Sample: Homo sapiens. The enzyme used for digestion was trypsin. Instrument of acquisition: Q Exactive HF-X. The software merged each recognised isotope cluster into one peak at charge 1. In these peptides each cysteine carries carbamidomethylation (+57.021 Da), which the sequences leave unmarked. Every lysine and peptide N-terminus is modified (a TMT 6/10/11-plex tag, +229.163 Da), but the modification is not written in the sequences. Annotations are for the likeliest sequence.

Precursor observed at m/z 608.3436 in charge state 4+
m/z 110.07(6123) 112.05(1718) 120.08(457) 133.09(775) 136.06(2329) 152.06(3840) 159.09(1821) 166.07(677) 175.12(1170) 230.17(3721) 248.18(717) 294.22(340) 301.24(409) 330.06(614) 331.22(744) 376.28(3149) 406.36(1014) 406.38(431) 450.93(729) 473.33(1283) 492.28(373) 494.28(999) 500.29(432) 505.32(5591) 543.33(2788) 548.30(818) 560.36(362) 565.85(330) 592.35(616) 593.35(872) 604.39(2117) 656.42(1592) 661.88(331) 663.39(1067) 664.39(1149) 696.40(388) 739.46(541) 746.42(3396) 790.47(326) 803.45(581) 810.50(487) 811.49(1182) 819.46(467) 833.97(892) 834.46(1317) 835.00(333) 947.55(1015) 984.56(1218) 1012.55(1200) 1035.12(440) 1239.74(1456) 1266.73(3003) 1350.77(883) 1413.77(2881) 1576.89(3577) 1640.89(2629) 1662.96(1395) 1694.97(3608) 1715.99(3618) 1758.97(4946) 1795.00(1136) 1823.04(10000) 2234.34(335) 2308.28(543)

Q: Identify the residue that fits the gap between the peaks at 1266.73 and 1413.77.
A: Subtraction gives 147.04, which matches the residue mass of methionine (M) with oxidation (147.04).

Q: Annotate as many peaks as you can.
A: {"110.07": "imm. H", "159.09": "imm. W", "230.17": "tag ion", "376.28": "y1", "500.29": "y6-H2O 2+", "505.32": "y2", "592.35": "parent-CH4SO 4+", "604.39": "y3", "790.47": "y4", "1266.73": "b6", "1413.77": "b7", "1576.89": "b9-CH4SO", "1640.89": "b9"}

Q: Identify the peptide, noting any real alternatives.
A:
#1 RKEQEHM[Oxidation]INWVEK	firm

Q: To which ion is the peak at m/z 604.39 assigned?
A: The peak at m/z 604.39 is y3: the last 3 residues (VEK), charge 1+.

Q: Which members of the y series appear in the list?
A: y1, y2, y3 and y4.

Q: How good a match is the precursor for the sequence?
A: The calculated value is m/z 608.3437, and the resulting error is -0.2 ppm.

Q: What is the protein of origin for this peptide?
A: ATP synthase peripheral stalk subunit b, mitochondrial (ATP5PB, P24539), residues 209 to 221.